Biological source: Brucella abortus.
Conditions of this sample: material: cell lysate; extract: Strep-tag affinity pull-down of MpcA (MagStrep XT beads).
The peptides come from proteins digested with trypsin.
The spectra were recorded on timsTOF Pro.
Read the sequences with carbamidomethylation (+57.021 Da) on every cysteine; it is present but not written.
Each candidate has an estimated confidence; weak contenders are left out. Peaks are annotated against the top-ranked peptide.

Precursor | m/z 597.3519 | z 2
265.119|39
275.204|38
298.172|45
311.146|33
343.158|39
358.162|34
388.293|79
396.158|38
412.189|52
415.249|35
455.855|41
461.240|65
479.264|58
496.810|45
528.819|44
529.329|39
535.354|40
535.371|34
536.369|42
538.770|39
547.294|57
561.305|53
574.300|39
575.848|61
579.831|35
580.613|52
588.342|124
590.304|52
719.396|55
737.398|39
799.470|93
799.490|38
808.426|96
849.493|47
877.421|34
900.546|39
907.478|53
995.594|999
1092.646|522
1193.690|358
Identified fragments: 275.204 (y2) | 388.293 (y3) | 535.354 (y4) | 799.470 (y6) | 995.594 (y8) | 1092.646 (y9) | 588.342 (p-H2O++) | 1193.690 (p) | 265.119 (internal-TY) | 412.189 (internal-TYF) | 461.240 (internal-PVTY)
Peptide candidates:
1) TPPVTYFLKK, 99%
PTMs: none
Formula: C59H92N12O14
Calculated mass: 1192.6856 Da
Bond coverage: 6 of 9
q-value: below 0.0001
Protein: Large ribosomal subunit protein uL11 (rplK, Q57CP4)
Protein's organism: Brucella abortus
Observed mass: 1192.689 Da